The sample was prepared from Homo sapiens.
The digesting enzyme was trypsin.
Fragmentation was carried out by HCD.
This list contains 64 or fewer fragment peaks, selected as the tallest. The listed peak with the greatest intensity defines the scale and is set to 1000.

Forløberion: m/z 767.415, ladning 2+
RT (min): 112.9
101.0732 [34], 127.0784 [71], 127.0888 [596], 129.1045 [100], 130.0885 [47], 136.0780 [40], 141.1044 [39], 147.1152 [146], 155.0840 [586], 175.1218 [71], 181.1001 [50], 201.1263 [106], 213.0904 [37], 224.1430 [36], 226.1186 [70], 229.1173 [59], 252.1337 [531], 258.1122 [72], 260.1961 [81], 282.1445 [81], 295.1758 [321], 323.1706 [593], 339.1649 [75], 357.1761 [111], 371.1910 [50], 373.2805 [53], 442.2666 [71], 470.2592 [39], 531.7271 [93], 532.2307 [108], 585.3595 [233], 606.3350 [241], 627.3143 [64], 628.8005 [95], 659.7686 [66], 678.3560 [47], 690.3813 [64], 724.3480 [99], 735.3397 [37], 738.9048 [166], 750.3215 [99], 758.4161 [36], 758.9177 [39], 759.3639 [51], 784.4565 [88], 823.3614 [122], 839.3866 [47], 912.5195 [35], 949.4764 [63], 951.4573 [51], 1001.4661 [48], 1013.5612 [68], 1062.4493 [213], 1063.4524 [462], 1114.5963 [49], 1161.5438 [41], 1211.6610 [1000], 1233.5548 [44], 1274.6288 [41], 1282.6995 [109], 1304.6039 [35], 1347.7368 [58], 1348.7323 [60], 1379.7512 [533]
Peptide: GPPAPTTQAQPDLIK
Chance of being right: 99%
Mods: none
Elemental formula: C68H112N18O22
Residues the ladder does not order: P5-T6, A9-Q10, P11-D12
Peak assignments: 147.1152 [y1] | 260.1961 [y2] | 373.2805 [y3] | 585.3595 [y5] | 784.4565 [y7] | 912.5195 [y8] | 1013.5612 [y9] | 1211.6610 [y11] | 606.3350 [y11^2] | 1282.6995 [y12] | 1379.7512 [y13] | 690.3813 [y13^2] | 738.9048 [y14^2] | 155.0840 [b2] | 252.1337 [b3] | 323.1706 [b4] | 949.4764 [b10] | 1161.5438 [b12] | 1274.6288 [b13] | 130.0885 [y1-17] | 127.0888 [a2] | 295.1758 [a4] | 758.4161 [prec-18^2] | 226.1186 [QP internal] | 229.1173 [DL internal] | 371.1910 [APTT internal] | 758.9177 [prec-18^2 M+1]